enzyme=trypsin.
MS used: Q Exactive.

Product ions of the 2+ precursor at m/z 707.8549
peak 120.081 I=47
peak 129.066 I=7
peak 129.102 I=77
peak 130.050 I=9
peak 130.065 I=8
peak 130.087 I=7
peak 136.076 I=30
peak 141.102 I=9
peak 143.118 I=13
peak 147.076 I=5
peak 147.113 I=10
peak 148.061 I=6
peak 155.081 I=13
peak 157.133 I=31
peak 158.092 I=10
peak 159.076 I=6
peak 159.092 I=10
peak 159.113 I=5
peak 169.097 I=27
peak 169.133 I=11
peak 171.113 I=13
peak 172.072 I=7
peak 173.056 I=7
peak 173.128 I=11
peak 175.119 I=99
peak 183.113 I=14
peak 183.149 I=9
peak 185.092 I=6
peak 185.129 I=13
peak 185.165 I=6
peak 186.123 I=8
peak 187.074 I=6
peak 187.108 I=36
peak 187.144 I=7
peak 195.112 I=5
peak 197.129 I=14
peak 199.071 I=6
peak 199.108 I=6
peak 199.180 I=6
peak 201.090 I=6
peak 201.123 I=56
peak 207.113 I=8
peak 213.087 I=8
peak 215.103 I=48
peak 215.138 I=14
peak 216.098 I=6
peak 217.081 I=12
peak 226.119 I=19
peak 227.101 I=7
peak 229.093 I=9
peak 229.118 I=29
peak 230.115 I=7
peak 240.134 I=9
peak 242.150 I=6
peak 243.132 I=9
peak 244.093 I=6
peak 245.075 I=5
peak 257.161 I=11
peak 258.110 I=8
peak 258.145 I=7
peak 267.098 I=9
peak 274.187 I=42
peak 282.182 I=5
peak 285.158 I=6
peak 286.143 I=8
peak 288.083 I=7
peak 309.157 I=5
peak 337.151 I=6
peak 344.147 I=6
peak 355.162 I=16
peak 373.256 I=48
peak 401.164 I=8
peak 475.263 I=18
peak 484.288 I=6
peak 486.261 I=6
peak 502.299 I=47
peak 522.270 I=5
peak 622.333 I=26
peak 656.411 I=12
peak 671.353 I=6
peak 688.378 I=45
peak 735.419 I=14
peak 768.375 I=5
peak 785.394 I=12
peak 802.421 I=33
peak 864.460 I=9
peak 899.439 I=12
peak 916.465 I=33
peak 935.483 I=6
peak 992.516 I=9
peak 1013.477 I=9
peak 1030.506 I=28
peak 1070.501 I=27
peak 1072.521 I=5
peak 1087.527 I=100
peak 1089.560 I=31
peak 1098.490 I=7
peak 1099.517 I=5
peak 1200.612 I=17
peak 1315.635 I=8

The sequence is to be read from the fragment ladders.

The precursor, m/z 707.8549 with charge state 2+, has neutral mass 1413.695 Da.

The y series goes from the C-terminus, and its starting value is water plus a proton (19.018):
y1 175.119: +156.101 = R
y2 274.187: +99.068 = V
y3 373.256: +99.069 = V
y4 502.299: +129.043 = E
y5 688.378: +186.079 = W
y6 802.421: +114.043 = N
y7 916.465: +114.044 = N
y8 1030.506: +114.041 = N
y9 1087.527: +57.021 = G
y10 1200.612: +113.085 = L/I
y11 1315.635: +115.023 = D
Step from the last y ion to MH+: 99.07 = V

The matched sequence, VDIGNNNWEVVR, has a theoretical mass of 1413.700 Da. Note that the steps do not separate L from I.

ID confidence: 0.99
Peak labels: 143.118 (int IG-CO); 158.092 (y1-NH3+); 159.092 (imm. W); 171.113 (int IG); 172.072 (int GN); 175.119 (y1+); 187.108 (a2+); 201.123 (int DI-CO); 215.103 (b2+); 229.093 (int NN); 229.118 (int DI); 257.161 (y2-NH3+); 274.187 (y2+); 285.158 (int IGN); 373.256 (y3+); 484.288 (y4-H2O+); 502.299 (y4+); 671.353 (y5-NH3+); 688.378 (y5+); 785.394 (y6-NH3+); 802.421 (y6+); 899.439 (y7-NH3+); 916.465 (y7+); 1013.477 (y8-NH3+); 1030.506 (y8+); 1070.501 (y9-NH3+); 1087.527 (y9+); 1200.612 (y10+); 1315.635 (y11+)